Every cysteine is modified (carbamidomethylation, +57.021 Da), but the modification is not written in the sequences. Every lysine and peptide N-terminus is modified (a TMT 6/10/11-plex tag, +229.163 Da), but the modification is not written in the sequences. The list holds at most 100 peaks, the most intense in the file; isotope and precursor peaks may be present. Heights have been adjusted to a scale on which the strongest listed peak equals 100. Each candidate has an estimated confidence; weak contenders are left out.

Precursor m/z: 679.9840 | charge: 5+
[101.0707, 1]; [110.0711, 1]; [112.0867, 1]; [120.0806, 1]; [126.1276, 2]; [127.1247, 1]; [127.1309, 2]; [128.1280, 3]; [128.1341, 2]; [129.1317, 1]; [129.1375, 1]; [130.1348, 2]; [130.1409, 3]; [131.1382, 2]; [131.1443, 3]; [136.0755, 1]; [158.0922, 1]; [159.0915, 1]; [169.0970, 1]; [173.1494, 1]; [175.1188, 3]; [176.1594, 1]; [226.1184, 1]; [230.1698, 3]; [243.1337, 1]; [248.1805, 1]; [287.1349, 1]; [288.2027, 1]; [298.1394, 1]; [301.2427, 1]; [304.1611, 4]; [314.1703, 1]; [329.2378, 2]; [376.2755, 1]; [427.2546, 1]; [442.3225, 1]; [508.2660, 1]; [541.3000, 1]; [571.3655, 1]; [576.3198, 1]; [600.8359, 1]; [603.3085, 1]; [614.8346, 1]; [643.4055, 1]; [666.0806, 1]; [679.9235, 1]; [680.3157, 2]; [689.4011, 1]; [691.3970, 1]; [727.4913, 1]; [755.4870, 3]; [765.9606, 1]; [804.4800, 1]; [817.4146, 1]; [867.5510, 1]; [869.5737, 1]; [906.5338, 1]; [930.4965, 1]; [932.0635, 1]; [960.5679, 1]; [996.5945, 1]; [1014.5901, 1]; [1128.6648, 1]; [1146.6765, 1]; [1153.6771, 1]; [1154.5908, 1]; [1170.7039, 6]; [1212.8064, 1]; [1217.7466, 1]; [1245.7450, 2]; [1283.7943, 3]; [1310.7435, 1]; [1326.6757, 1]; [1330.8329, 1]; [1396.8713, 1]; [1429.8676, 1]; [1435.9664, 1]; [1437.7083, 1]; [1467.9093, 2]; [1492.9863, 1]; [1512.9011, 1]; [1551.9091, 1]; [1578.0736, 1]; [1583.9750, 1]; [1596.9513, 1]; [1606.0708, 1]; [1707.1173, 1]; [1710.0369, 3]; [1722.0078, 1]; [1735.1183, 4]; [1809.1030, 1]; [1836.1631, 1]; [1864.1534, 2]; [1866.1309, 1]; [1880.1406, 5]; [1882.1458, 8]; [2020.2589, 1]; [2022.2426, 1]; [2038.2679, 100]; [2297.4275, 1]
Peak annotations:
175.1188	y(1) +R
288.2027	y(2) +L
817.4146	y(7)
930.4965	y(8) +L
1154.5908	y(10) +SH
1326.6757	y(12) +TA
1146.6765	b(6)
1245.7450	b(7) +V
1429.8676	b(9) +LA
765.9606	b(10)++ +T
158.0922	y(1)-NH3
1437.7083	y(13)-NH3
1128.6648	b(6)-H2O
1512.9011	b(10)-H2O
906.5338	b(13)-NH3++
1217.7466	a(7)
101.0707	Imm-Q
110.0711	Imm-H
112.0867	Imm-R-NH3
230.1698	cleaved tag
126.1276	reporter ion
127.1247	reporter ion
127.1309	reporter ion
128.1280	reporter ion
128.1341	reporter ion
129.1317	reporter ion
129.1375	reporter ion
130.1348	reporter ion
130.1409	reporter ion
131.1382	reporter ion
131.1443	reporter ion
Leading candidate: LSKEETVLATVQALQTASHLSQQADLR - low
Precursor neutral mass: 3394.884 Da

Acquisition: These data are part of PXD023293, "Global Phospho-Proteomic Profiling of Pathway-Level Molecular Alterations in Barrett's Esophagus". Source organism: Homo sapiens. Cleavage enzyme: trypsin. Spectra from Q Exactive HF-X. Fragments with a clear isotope pattern were recalculated as singly charged ions.